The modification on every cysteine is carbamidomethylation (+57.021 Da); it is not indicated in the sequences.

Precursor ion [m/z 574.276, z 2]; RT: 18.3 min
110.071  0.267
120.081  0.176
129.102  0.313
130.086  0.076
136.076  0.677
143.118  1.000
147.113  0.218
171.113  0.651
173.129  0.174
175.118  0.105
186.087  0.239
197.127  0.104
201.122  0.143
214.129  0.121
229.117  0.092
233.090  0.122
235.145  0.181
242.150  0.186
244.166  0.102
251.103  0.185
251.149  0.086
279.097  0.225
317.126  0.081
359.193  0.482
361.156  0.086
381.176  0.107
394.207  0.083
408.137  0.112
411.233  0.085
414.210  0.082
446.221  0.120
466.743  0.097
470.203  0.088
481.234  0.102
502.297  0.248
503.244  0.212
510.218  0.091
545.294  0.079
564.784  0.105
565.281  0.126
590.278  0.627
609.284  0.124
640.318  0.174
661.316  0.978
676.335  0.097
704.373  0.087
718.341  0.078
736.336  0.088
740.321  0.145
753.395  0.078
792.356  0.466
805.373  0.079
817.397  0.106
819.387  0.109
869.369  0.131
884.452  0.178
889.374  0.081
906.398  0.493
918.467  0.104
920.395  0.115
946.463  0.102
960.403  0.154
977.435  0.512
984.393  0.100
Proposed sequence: GLANMASGSPDK [very strong, 99%]
Modifications: none | Intensity explained: 54% | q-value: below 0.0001 | Taxon: Mus musculus
Annotation:
110.071  0.267 = ?
120.081  0.176 = ?
129.102  0.313 = y1-H2O
130.086  0.076 = y1-NH3
136.076  0.677 = ?
143.118  1.000 = a2
147.113  0.218 = y1
171.113  0.651 = b2
173.129  0.174 = ?
175.118  0.105 = ?
186.087  0.239 = int(AN)
197.127  0.104 = ?
201.122  0.143 = ?
214.129  0.121 = ?
229.117  0.092 = ?
233.090  0.122 = ?
235.145  0.181 = ?
242.150  0.186 = b3
244.166  0.102 = ?
251.103  0.185 = ?
251.149  0.086 = ?
279.097  0.225 = ?
317.126  0.081 = int(ANM)
359.193  0.482 = y3
361.156  0.086 = ?
381.176  0.107 = ?
394.207  0.083 = ?
408.137  0.112 = ?
411.233  0.085 = ?
414.210  0.082 = ?
446.221  0.120 = y4
466.743  0.097 = ?
470.203  0.088 = b5-NH3
481.234  0.102 = ?
502.297  0.248 = ?
503.244  0.212 = y5
510.218  0.091 = ?
545.294  0.079 = ?
564.784  0.105 = ?
565.281  0.126 = ?
590.278  0.627 = y6
609.284  0.124 = ?
640.318  0.174 = ?
661.316  0.978 = y7
676.335  0.097 = ?
704.373  0.087 = ?
718.341  0.078 = ?
736.336  0.088 = ?
740.321  0.145 = ?
753.395  0.078 = ?
792.356  0.466 = y8
805.373  0.079 = ?
817.397  0.106 = ?
819.387  0.109 = ?
869.369  0.131 = ?
884.452  0.178 = ?
889.374  0.081 = y9-NH3
906.398  0.493 = y9
918.467  0.104 = ?
920.395  0.115 = ?
946.463  0.102 = ?
960.403  0.154 = y10-NH3
977.435  0.512 = y10
984.393  0.100 = ?

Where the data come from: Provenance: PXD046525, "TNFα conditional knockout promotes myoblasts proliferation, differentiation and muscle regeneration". The sample analysed here came from Mus musculus. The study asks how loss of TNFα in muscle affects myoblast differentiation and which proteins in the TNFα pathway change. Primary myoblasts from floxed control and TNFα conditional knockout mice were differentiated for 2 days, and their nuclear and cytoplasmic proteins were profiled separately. Recorded for this sample: material: primary myoblasts; genotype: floxed control (Tnf flox); time: 2 days differentiation; extract: cytoplasmic protein fraction. The digesting enzyme was trypsin. Spectra from Orbitrap Exploris 480, fragmentation method HCD.